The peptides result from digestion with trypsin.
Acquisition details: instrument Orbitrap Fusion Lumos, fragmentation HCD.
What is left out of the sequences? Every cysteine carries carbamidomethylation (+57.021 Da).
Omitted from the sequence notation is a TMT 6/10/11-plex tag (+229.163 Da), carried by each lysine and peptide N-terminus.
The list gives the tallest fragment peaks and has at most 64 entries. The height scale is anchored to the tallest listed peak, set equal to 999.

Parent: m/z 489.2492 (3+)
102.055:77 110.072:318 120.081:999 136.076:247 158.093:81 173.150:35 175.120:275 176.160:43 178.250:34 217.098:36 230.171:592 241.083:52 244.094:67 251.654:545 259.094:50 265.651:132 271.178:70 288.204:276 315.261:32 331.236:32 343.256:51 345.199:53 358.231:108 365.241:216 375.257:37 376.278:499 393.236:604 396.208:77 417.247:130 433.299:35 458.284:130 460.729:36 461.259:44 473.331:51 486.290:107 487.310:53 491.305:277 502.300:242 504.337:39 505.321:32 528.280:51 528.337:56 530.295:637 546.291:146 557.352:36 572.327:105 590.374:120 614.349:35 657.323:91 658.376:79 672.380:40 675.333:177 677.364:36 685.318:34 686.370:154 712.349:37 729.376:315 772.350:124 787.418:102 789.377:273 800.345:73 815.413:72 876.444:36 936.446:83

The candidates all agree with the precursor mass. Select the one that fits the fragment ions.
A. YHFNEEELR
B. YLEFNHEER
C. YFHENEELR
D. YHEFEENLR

A
Number of matched b and y ions: 13 for A, 2 for B, 8 for C and 6 for D.

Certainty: 0.99
Fragment assignments:
175.120 → y1
288.204 → y2
417.247 → y3
546.291 → y4
675.333 → y5
789.377 → y6
936.446 → y7
393.236 → b1
530.295 → b2
265.651 → b2(2+)
677.364 → b3
396.208 → b4(2+)
460.729 → b5(2+)
158.093 → y1-17
271.178 → y2-17
528.280 → y4-18
657.323 → y5-18
772.350 → y6-17
365.241 → a1
502.300 → a2
241.083 → int. EE-18
244.094 → int. NE
259.094 → int. EE
102.055 → immonium E
110.072 → immonium H
120.081 → immonium F
136.076 → immonium Y
230.171 → whole tag